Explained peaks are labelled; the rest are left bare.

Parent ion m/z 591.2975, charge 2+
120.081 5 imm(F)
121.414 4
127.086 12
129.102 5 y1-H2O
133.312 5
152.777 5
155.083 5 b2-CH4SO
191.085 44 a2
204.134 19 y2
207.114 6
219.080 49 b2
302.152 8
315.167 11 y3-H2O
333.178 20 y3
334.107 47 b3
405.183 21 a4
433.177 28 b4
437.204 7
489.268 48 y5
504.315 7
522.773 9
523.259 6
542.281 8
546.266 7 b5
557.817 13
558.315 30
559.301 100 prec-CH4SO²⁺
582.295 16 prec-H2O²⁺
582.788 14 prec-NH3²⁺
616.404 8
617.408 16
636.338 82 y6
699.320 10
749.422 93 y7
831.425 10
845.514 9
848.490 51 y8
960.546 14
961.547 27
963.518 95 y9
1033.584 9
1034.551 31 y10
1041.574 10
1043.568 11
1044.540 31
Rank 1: M(+15.99)ADVLFGVEGK, 0.99
Modified residues: oxidation on M1 | Formula: C52H84N12O17S | Mass error: +0.5 ppm | Share of listed intensity explained: 74% | Bonds covered: 8 of 10 | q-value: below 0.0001 | Protein's organism: Ferrimicrobium acidiphilum | Measured neutral mass: 1180.580 Da

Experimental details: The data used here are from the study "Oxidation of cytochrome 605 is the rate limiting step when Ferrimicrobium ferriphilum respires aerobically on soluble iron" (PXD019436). Sampled organism(s): Ferrimicrobium acidiphilum DSM 19497. Conditions of this sample: strain: DSM 19497; material: cells. Digested with trypsin. Mass spectrometer Orbitrap Fusion, fragmentation HCD.